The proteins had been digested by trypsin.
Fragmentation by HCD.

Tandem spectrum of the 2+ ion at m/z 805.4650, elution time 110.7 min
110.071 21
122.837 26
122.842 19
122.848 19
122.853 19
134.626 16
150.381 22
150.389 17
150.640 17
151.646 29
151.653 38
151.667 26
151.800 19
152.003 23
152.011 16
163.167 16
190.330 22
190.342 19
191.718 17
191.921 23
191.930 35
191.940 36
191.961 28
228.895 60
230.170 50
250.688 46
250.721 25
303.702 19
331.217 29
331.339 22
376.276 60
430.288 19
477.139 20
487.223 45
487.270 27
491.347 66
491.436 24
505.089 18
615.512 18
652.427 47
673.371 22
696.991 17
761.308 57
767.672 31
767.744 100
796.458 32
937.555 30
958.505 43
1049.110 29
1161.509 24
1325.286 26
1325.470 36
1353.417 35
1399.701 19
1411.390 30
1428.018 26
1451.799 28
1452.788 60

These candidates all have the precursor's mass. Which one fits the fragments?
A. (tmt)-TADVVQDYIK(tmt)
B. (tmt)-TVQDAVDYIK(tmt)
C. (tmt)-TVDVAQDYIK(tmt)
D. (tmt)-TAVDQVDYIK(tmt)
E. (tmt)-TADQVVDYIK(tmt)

Option B: (tmt)-TVQDAVDYIK(tmt). The b and y ion matches total 4 for A, 7 for B, 5 for C, 4 for D and 4 for E.

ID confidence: strong
Identified fragments:
- intact tag, 230.170
- b1, 331.217
- y1, 376.276
- b2, 430.288
- y3, 652.427
- b4, 673.371
- p-H2O²⁺, 796.458
- y6, 937.555
- b7, 958.505